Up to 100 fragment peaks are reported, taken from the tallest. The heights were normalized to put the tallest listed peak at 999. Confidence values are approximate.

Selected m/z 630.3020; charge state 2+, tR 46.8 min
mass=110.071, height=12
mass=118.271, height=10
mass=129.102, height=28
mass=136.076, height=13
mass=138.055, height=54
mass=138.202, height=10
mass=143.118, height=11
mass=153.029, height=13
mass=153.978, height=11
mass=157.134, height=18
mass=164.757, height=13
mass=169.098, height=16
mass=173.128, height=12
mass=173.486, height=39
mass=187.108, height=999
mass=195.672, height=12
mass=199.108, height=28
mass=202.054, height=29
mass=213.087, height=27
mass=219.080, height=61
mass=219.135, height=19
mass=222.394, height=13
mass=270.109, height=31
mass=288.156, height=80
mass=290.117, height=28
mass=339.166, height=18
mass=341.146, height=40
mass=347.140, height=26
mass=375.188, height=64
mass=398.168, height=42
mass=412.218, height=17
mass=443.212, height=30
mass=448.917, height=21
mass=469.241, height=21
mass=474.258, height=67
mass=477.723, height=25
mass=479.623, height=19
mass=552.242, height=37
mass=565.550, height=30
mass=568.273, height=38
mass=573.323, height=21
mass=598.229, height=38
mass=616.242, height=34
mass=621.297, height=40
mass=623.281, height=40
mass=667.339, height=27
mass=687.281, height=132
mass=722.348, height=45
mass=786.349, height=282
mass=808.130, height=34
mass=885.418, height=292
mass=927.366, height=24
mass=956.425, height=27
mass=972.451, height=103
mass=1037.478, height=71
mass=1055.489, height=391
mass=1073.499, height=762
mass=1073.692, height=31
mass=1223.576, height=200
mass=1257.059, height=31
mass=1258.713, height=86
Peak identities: y2-H2O = 169.10 | y2 = 187.11 | int(TP) = 199.11 | int(PD) = 213.09 | b2 = 219.08 | int(GPD) = 270.11 | y3 = 288.16 | b3 = 290.12 | int(AGPD) = 341.15 | b4 = 347.14 | y4 = 375.19 | y5 = 474.26 | b7-CH4SO = 552.24 | y6 = 573.32 | b7-H2O = 598.23 | b7 = 616.24 | parent-H2O(2+) = 621.30 | b8-CH4SO = 623.28 | b8 = 687.28 | b9-CH4SO = 722.35 | b9 = 786.35 | b10 = 885.42 | b11 = 972.45 | b12-H2O = 1055.49 | b12 = 1073.50
Likeliest peptide: AM(ox)AGPDGAVVSTPA - very strong
PTMs: oxidation on M2 | Formula: C52H86N14O20S | Calculated monoisotopic mass: 1258.5864 Da | Share of listed intensity explained: 77% | Taxon: Homo sapiens | Precursor neutral mass: 1258.589 Da

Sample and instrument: The specimen is from Homo sapiens. No protease was added before measurement. Measurements were performed with Orbitrap Fusion as the instrument.